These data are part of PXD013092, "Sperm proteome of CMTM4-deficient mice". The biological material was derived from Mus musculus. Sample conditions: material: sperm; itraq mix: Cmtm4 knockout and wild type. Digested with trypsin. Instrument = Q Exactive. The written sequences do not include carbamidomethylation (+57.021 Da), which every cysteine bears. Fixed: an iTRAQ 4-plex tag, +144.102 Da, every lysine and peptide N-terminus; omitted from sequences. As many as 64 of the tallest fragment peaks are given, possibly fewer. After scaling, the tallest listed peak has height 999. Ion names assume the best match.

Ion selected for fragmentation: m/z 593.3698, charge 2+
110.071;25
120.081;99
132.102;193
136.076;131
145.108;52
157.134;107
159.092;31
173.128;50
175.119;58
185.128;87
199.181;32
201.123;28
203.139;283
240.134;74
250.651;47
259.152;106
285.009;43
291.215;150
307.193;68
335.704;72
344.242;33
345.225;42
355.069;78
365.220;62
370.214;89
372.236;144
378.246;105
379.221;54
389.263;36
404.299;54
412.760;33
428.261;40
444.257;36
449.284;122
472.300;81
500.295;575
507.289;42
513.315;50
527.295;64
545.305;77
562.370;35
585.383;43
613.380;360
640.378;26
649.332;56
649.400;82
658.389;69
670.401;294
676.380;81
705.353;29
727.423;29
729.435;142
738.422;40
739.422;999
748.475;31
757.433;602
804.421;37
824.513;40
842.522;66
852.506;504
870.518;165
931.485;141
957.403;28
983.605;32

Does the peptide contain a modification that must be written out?
No modifications to list.

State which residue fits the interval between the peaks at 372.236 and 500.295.
Peak-to-peak difference 128.059; matches glutamine (Q), residue mass 128.059.

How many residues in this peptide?
10 residues in total.

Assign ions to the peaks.
132.10 y1, 203.14 y2, 259.15 b1, 372.24 b2, 500.30 b3, 613.38 b4, 670.40 b5, 757.43 b6, 870.52 b7, 983.61 b8, 185.13 y2-H2O, 739.42 b6-H2O, 852.51 b7-H2O, 344.24 a2, 472.30 a3, 585.38 a4, 729.44 a6, 842.52 a7, 173.13 int SL-CO, 201.12 int SL, 145.11 tag ion

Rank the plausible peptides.
NIQLGSLIAL
Probability: 0.99